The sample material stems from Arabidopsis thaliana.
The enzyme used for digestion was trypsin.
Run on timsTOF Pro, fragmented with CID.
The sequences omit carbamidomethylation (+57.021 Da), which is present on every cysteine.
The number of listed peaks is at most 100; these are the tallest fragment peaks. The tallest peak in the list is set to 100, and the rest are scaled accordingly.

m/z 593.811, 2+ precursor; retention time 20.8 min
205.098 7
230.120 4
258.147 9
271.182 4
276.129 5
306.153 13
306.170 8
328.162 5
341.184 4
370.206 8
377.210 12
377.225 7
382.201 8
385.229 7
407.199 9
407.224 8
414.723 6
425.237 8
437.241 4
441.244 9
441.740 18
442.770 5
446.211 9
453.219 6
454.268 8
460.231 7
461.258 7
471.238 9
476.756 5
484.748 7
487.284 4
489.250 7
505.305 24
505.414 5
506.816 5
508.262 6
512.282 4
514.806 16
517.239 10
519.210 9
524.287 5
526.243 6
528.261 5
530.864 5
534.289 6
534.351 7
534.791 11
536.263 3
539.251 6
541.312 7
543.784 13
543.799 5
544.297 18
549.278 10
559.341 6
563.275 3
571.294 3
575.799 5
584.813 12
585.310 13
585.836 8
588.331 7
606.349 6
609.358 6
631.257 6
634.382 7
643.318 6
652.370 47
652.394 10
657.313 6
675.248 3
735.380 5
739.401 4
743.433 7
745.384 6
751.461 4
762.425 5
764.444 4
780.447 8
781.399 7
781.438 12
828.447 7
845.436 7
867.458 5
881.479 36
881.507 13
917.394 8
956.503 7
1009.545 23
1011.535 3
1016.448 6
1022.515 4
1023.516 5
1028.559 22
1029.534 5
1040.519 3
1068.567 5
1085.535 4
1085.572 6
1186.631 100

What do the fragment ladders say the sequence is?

Precursor: m/z 593.811; charge: 2+; neutral mass: 1185.607 Da.

Beginning at water plus a proton (19.018), read the y ions from the C-terminus:
y? 377.210: +358.192 = a stretch that the mass alone does not identify
y? 505.305: +128.095 = K
y? 652.370: +147.065 = F
y? 780.447: +128.077 = Q
y? 881.479: +101.032 = T
y? 1028.559: +147.080 = F
y? 1085.572: +57.013 = G
From: last y ion; to: whole peptide (MH+); difference: 101.04 = T

b-ion series, N-terminus onward, starting at 1.007 (a proton):
b? 306.153: +305.146 = a stretch that the mass alone does not identify
b? 407.199: +101.046 = T
b? 1040.519: +633.320 = a stretch that the mass alone does not identify
MH+ - H2O - last b ion: 128.09 = K

b 1040.519 plus y 377.210 differs from the neutral mass plus two protons by 230.11 = possibly E + T, or M + V

These steps get as far as TGFTQFK<230.11>K, leaving the gaps open.

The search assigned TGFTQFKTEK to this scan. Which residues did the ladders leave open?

230.11: TE, 230.090 by calculation
The peptide's calculated mass is 1185.603 Da.

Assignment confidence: 0.99
Fragment matches:
258.147: y(2)-18
306.153: b(3)
377.210: y(3)
377.225: internal FKT
382.201: y(6)-17(2+)
407.199: b(4)
441.244: y(7)(2+)
487.284: y(4)-18
505.305: y(4)
517.239: b(5)-18
534.289: y(9)-18(2+)
584.813: precursor-18(2+)
585.310: precursor-17(2+)
652.370: y(5)
762.425: y(6)-18
780.447: y(6)
881.479: y(7)
1011.535: y(8)-17
1022.515: b(9)-18
1023.516: b(9)-18 13C
1028.559: y(8)
1040.519: b(9)
1068.567: y(9)-17
1085.572: y(9)
1186.631: precursor